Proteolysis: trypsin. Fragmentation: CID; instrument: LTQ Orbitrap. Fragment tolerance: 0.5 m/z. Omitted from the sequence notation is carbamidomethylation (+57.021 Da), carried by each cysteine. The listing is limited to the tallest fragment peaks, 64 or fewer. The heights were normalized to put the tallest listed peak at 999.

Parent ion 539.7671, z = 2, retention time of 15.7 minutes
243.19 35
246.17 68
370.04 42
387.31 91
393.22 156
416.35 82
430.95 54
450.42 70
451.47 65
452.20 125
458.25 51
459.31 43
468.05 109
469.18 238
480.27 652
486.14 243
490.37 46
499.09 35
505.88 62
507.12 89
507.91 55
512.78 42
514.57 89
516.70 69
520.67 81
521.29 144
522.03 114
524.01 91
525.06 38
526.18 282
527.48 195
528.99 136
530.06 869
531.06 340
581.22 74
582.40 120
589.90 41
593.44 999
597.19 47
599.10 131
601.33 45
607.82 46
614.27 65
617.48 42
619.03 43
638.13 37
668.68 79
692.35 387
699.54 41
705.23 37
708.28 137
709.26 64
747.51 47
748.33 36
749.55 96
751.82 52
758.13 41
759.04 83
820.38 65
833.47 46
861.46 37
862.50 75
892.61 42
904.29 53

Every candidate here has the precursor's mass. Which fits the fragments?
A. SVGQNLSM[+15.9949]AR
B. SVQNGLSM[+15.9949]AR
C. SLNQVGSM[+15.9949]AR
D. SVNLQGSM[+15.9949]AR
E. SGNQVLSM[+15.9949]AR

SGNQVLSM[+15.9949]AR, candidate E.

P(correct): 99%
Annotation:
y2: 246.17
b4-NH3: 370.04
b4: 387.31
y3: 393.22
y8(2+) or b5-H2O: 468.05
b5-NH3: 469.18
y4: 480.27
b5: 486.14
b6-NH3: 582.40
y5: 593.44
b6: 599.10
y6: 692.35
y7: 820.38
b8: 833.47